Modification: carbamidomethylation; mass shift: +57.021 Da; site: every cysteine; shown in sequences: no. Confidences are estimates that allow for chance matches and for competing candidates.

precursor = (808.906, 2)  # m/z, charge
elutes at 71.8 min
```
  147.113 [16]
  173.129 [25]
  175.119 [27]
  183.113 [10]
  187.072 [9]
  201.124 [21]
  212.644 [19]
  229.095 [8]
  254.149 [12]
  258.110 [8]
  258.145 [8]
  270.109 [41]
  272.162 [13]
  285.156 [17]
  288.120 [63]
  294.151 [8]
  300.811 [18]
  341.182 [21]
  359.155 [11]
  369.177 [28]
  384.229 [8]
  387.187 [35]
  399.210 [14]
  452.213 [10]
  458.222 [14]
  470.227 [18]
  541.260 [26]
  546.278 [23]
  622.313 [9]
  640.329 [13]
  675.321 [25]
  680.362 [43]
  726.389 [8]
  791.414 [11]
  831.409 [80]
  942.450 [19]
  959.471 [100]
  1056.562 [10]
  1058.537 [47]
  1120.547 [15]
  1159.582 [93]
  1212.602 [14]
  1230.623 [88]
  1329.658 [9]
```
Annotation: 173.13 [int. TV-CO], 175.12 [y1], 183.11 [int. TV-H2O], 187.07 [b2], 201.12 [int. TV], 254.15 [int. TVA-H2O], 270.11 [b3-H2O], 272.16 [int. TVA], 285.16 [int. VQG], 288.12 [b3], 369.18 [b4-H2O], 387.19 [b4], 399.21 [y3], 458.22 [b5], 541.26 [b6-H2O], 546.28 [y4], 640.33 [b7-H2O], 675.32 [y5], 831.41 [y7], 942.45 [y8-NH3], 959.47 [y8], 1058.54 [y9], 1159.58 [y10], 1212.60 [y11-H2O], 1230.62 [y11]
Putative peptide: ADTVATVQGVEFSHR
Probability: 99%
Mods: none; Chemical formula: C69H109N21O24; Theoretical neutral mass: 1615.7954 Da; Matched intensity: 77%; Bond coverage: 11 of 14; Source protein: Apolipoprotein B-100 (Apob, Q7TMA5); Taxon: Rattus norvegicus

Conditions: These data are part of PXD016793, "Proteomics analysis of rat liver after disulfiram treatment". This sample is of Rattus norvegicus origin. Conditions of this sample: strain: Sprague-Dawley; material: liver; treatment: disulfiram; dose: 100 mg/kg body weight; medium: standard diet; time: 12 weeks. Protease used: trypsin. Acquisition: HCD on Q Exactive.